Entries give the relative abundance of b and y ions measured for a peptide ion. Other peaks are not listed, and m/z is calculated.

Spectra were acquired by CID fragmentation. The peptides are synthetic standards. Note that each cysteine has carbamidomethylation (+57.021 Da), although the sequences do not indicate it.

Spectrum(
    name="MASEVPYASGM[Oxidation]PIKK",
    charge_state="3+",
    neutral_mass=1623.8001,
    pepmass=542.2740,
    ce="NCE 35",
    mass_to_charge=np.array([711.869, 747.387, 603.831, 554.297, 668.352, 203.085, 776.433, 485.345, 518.228, 1107.587, 290.117, 847.471, 419.159, 689.401, 505.771, 388.720, 424.239, 615.281, 778.344, 275.208, 345.204, 849.381, 1010.534, 632.380, 936.413, 243.176, 1206.655, 993.435, 1350.607, 1140.470]),
    rel_int=np.array([999, 442, 92, 84, 77, 73, 11, 10, 10, 8, 7, 6, 6, 6, 6, 5, 4, 4, 3, 2, 2, 2, 2, 2, 1, 1, 1, 1, 1, 1]),
    assignment=["y13++", "y14++", "y11++", "y10++", "y12++", "b2", "y7", "y4", "b5", "y10", "b3", "y8", "b4", "y6", "y9++", "y7++", "y8++", "b6", "b7", "y2", "y6++", "b8", "y9", "y5", "b9", "y4++", "y11", "b10", "b13", "b11"]
)

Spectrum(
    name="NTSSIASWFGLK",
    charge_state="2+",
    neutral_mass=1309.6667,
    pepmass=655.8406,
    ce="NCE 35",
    mass_to_charge=np.array([808.435, 737.398, 1095.583, 1008.551, 921.519, 216.098, 464.287, 317.218, 574.283, 650.366, 503.246, 1164.568, 369.203, 260.197, 994.463, 390.162, 847.394, 598.819, 303.130, 1051.484, 461.263, 404.721, 661.315, 1196.631]),
    rel_int=np.array([999, 642, 488, 326, 234, 186, 161, 118, 117, 86, 81, 70, 63, 57, 49, 32, 32, 30, 24, 21, 9, 3, 3, 2]),
    assignment=["y7", "y6", "y10", "y9", "y8", "b2", "y4", "y3", "b6", "y5", "b5", "b11", "y6++", "y2", "b9", "b4", "b8", "y11++", "b3", "b10", "y8++", "y7++", "b7", "y11"]
)

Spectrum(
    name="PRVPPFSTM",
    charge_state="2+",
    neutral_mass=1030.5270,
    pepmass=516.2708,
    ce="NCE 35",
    mass_to_charge=np.array([694.404, 441.745, 781.436, 679.312, 353.230, 251.106, 882.483, 254.161, 778.380, 450.282, 582.259, 338.138, 391.221, 347.705, 485.206, 150.058, 547.335, 274.171, 225.645, 934.482]),
    rel_int=np.array([999, 899, 753, 555, 499, 477, 410, 406, 337, 266, 210, 175, 171, 134, 118, 107, 46, 33, 22, 9]),
    assignment=["b6", "b8++", "b7", "y6", "b3", "y2", "b8", "b2", "y7", "b4", "y5", "y3", "b7++", "b6++", "y4", "y1", "b5", "b5++", "b4++", "y8"]
)

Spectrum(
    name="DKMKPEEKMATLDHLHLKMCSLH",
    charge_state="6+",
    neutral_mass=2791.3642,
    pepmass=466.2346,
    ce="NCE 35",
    mass_to_charge=np.array([535.606, 444.725, 559.273, 559.285, 506.583, 342.505, 513.255, 380.200, 552.269, 501.923, 156.077, 569.797, 493.752, 516.224, 430.546, 602.965, 647.264, 503.265, 638.326, 388.183, 429.705, 759.371, 759.723, 589.964, 329.504, 396.863, 752.382, 375.170, 695.840, 356.193, 594.791, 775.359, 373.184, 365.184, 324.136, 244.129, 600.317, 300.662, 635.650, 729.360, 269.161, 688.678, 645.315, 645.664, 701.857, 827.900, 858.403, 802.905, 252.136, 888.443, 425.886, 188.088, 259.125, 468.240, 884.442, 967.992, 1025.502, 764.043, 986.498, 168.426, 1009.514, 893.120, 806.741, 1117.538, 952.971, 850.421]),
    rel_int=np.array([999, 565, 115, 115, 103, 85, 84, 79, 79, 63, 56, 42, 42, 33, 24, 22, 22, 21, 21, 21, 19, 19, 19, 16, 16, 15, 15, 14, 14, 14, 12, 11, 11, 10, 9, 8, 8, 7, 6, 6, 6, 6, 5, 5, 5, 5, 5, 5, 4, 4, 3, 3, 3, 2, 1, 1, 1, 1, 1, 1, 1, 1, 1, 1, 1, 1]),
    assignment=["y13+++", "y7++", "b9++", "y14+++", "b13+++", "y8+++", "y8++", "y9+++", "b14+++", "y12+++", "y1", "y9++", "b8++", "y4", "b11+++", "y15+++", "y5", "b4", "y10++", "y6++", "b7++", "b13++", "b19+++", "b15+++", "b8+++", "b10+++", "y12++", "b3", "y11++", "y3", "b10++", "y6", "b9+++", "b6++", "y5++", "b2", "b5", "b5++", "b16+++", "b6", "y2", "y17+++", "b11++", "y16+++", "b12++", "b14++", "b7", "y13++", "b4++", "y7", "y10+++", "b3++", "y6+++", "b12+++", "b15++", "y16++", "y8", "y19+++", "b8", "b4+++", "b17++", "y22+++", "y20+++", "b9", "b16++", "y21+++"]
)

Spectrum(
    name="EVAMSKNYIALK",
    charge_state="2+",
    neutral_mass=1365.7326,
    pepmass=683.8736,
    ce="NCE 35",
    mass_to_charge=np.array([569.818, 936.551, 721.424, 619.352, 849.519, 1138.629, 1067.592, 534.299, 1107.550, 1220.634, 331.234, 300.155, 1036.513, 260.197, 468.779, 607.381, 444.318, 923.429, 229.118, 518.228, 518.760, 554.279, 431.196, 760.366, 646.323, 462.218, 425.263, 1237.697]),
    rel_int=np.array([999, 632, 353, 319, 280, 248, 222, 198, 197, 164, 164, 122, 122, 111, 88, 85, 81, 64, 38, 33, 33, 30, 29, 25, 22, 20, 10, 4]),
    assignment=["y10++", "y8", "y6", "y11++", "y7", "y10", "y9", "y9++", "b10", "b11", "y3", "b3", "b9", "y2", "y8++", "y5", "y4", "b8", "b2", "b5", "b9++", "b10++", "b4", "b7", "b6", "b8++", "y7++", "y11"]
)